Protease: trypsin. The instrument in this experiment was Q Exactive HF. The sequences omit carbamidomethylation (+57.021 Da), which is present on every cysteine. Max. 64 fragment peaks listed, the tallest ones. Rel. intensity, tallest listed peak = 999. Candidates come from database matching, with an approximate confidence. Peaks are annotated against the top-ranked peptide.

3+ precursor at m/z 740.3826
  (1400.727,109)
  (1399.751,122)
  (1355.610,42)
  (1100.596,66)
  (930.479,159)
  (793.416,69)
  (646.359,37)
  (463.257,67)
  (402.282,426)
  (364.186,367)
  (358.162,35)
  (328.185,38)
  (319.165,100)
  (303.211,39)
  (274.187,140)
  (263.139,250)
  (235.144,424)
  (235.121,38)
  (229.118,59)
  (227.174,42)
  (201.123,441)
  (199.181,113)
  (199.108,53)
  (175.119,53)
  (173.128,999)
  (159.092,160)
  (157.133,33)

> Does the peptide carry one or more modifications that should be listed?
No modification to report.

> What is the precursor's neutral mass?
2218.126 Da, from (m/z − 1.00728) × 3.

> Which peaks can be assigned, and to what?
y2+ = 303.211; y3+ = 402.282; y5+ = 646.359; y6+ = 793.416; y7+ = 930.479; y9+ = 1100.596; y12+ = 1399.751; b2+ = 201.123; b3+ = 364.186; b4+ = 463.257; a2+ = 173.128; internal-PT = 199.108; internal-LD = 229.118; internal-YV-CO = 235.144; internal-YV = 263.139; internal-VLD = 328.185; internal-LDE = 358.162

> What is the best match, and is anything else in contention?
SIYVLDEPTTGLHFEDVRK
Probability correct: 99%